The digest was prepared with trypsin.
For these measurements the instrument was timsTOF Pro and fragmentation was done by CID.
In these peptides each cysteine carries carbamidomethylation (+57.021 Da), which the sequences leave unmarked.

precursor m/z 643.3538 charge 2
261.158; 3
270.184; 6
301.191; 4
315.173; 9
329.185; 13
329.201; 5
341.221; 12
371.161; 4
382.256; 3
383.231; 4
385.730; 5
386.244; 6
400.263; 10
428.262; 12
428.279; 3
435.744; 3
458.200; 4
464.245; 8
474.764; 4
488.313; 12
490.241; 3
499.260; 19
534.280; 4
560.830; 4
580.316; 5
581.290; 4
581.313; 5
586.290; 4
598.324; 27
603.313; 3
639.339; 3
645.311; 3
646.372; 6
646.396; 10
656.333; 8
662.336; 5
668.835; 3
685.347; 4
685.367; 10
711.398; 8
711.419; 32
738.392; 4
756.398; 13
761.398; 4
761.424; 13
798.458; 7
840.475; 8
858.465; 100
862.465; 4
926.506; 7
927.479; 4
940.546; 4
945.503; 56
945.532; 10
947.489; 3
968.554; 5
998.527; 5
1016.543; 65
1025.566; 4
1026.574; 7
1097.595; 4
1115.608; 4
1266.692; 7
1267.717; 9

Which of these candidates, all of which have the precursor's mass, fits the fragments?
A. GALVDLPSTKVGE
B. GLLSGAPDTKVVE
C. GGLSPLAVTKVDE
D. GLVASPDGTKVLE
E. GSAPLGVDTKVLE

The answer is D.

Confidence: very high
Identified fragments: {"858.465": "y(8)", "1016.543": "y(10)", "945.503": "y(9)", "598.324": "internal PDGTKV", "499.260": "internal PDGTK", "341.221": "b(4)", "428.262": "b(5)", "488.313": "y(4)", "400.263": "a(5)", "464.245": "y(9)-H2O^2+", "926.506": "b(10)", "270.184": "b(3)", "386.244": "internal GTKV", "646.372": "y(6)", "998.527": "y(10)-H2O", "761.398": "y(7)", "560.830": "b(12)-H2O^2+", "1097.595": "y(11)-H2O", "1025.566": "b(11)", "1115.608": "y(11)", "371.161": "internal ASPD", "927.479": "y(9)-H2O"}